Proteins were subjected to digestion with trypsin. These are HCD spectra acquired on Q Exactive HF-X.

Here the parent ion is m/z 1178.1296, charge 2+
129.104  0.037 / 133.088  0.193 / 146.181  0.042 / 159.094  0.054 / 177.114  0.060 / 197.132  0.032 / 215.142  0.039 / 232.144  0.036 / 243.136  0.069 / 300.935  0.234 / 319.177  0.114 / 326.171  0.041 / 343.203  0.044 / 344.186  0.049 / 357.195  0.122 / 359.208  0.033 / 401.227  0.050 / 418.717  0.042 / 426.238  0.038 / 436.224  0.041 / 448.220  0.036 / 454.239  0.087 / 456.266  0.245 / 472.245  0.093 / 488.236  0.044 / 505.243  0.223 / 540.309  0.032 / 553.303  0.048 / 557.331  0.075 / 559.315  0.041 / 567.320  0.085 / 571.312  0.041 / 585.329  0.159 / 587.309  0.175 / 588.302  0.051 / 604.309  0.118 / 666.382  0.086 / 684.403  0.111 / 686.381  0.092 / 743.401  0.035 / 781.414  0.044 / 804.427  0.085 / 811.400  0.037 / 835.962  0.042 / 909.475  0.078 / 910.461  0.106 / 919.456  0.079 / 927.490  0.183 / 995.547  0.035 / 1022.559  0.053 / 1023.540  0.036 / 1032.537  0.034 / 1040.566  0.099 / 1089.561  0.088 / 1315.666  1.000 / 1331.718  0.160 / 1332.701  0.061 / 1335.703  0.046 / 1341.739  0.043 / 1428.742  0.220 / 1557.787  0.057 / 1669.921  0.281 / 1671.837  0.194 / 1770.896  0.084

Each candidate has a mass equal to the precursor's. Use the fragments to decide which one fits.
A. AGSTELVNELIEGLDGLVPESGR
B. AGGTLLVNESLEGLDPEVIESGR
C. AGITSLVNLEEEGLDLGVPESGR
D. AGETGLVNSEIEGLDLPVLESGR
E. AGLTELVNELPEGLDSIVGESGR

Answer: E
How many b and y ions does each candidate match? 3 for A, 3 for B, 4 for C, 3 for D and 20 for E.

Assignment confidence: 90%
Labelled peaks: 1315.67 (y13); 505.24 (y5); 1428.74 (y14); 1671.84 (y16); 927.49 (b9); 585.33 (b6); 604.31 (y6); 319.18 (y3); 684.40 (b7); 910.46 (b9-17); 1040.57 (b10); 472.25 (b5); 1089.56 (y11); 454.24 (b5-18); 666.38 (b7-18); 567.32 (b6-18); 804.43 (y8); 1770.90 (y17); 919.46 (y9); 909.48 (b9-18); 557.33 (a6); 243.14 (int(EL)); 1557.79 (y15); 1022.56 (b10-18); 344.19 (int(LTE)); 343.20 (b4); 781.41 (b8-17); 326.17 (int(LTE-18)); 215.14 (int(LT)); 1023.54 (b10-17); 448.22 (y4); 232.14 (y2); 1032.54 (y10); 197.13 (int(LT-18))